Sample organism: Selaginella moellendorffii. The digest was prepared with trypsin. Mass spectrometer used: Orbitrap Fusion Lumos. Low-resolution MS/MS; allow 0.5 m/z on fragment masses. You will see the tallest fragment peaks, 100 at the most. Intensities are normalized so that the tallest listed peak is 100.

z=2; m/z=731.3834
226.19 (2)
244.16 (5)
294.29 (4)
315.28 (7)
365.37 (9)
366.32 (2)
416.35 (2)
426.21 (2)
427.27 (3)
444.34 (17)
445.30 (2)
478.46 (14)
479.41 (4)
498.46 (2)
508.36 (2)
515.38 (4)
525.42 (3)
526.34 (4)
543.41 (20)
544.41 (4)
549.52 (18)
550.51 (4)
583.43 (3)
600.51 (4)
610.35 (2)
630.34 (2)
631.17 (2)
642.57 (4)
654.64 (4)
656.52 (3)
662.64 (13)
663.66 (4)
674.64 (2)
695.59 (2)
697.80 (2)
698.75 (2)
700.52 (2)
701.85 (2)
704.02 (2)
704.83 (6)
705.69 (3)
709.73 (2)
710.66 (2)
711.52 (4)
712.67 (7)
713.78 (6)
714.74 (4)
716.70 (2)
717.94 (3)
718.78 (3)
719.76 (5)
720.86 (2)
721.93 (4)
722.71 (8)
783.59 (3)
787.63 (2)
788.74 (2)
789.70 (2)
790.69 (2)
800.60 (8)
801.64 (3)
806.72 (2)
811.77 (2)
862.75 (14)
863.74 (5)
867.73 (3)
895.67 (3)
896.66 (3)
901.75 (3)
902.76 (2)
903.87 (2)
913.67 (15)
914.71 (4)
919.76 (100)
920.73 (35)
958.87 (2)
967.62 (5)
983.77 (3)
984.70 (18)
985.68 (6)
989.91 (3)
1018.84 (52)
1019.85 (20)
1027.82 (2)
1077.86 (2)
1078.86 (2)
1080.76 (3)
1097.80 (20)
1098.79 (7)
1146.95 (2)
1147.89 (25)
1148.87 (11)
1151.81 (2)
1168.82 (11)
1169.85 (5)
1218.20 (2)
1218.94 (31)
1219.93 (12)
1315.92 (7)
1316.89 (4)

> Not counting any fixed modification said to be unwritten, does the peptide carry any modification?
No modification to report.

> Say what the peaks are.
- y3 +AFK, 365.37
- y4 +L, 478.46
- y5 +A, 549.52
- y6 +L, 662.64
- y8 +EA, 862.75
- y9 +G, 919.76
- y10 +V, 1018.84
- y11 +E, 1147.89
- y12 +A, 1218.94
- b3 +NEA, 315.28
- b4 +E, 444.34
- b5 +V, 543.41
- b6 +G, 600.51
- b8 +EA, 800.60
- b9 +L, 913.67
- b10 +A, 984.70
- b11 +L, 1097.80
- b12 +A, 1168.82
- b13 +F, 1315.92
- y9-H2O, 901.75
- b5-H2O, 525.42
- b5-NH3, 526.34
- b6-NH3, 583.43
- b7-H2O, 711.52
- b8-NH3, 783.59
- b9-H2O, 895.67
- b9-NH3, 896.66
- b10-NH3, 967.62
- b11-NH3, 1080.76
- b12-NH3, 1151.81
- a5, 515.38
- precursor-H2O++, 722.71
- y3 M+1, 366.32
- b4 M+1, 445.30
- y4 M+1, 479.41
- b5 M+1, 544.41
- y5 M+1, 550.51
- y6 M+1, 663.66
- b8 M+1, 801.64
- y8 M+1, 863.74
- b9 M+1, 914.71
- y9 M+1, 920.73
- b10 M+1, 985.68
- y10 M+1, 1019.85
- b11 M+1, 1098.79
- y11 M+1, 1148.87
- b12 M+1, 1169.85
- y12 M+1, 1219.93
- b13 M+1, 1316.89

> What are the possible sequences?
NEAEVGEALALAFK (confidence 99%)